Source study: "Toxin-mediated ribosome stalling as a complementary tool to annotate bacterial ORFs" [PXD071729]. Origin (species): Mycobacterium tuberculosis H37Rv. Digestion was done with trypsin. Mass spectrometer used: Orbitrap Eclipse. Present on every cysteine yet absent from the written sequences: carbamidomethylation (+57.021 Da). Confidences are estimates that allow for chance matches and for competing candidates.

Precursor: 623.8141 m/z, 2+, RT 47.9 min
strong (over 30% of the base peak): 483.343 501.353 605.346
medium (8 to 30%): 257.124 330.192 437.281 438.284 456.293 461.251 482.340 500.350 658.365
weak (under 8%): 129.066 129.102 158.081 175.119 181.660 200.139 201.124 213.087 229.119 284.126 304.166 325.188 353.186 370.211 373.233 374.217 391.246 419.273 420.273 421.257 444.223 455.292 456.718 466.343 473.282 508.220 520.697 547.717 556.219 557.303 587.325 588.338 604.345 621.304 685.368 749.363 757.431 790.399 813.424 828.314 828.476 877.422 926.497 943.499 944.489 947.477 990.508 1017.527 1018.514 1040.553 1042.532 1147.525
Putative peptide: GAQLQQLGM(ox)ER
How sure: very likely, 90%
PTMs: oxidation on M9
Bond coverage: 8 of 10
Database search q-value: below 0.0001
From protein: Uridylate kinase (pyrH, P9WHK5)
Position in protein: 83-93
Order not shown by the fragments: G1-A2, G8-M9
Peaks accounted for: 129.07 = b2; 175.12 = y1; 257.12 = b3; 304.17 = y2; 353.19 = b4-NH3; 370.21 = b4; 444.22 = y4-CH4SO; 508.22 = y4; 557.30 = y5-CH4SO; 621.30 = y5; 685.37 = y6-CH4SO; 749.36 = y6; 813.42 = y7-CH4SO; 877.42 = y7; 990.51 = y8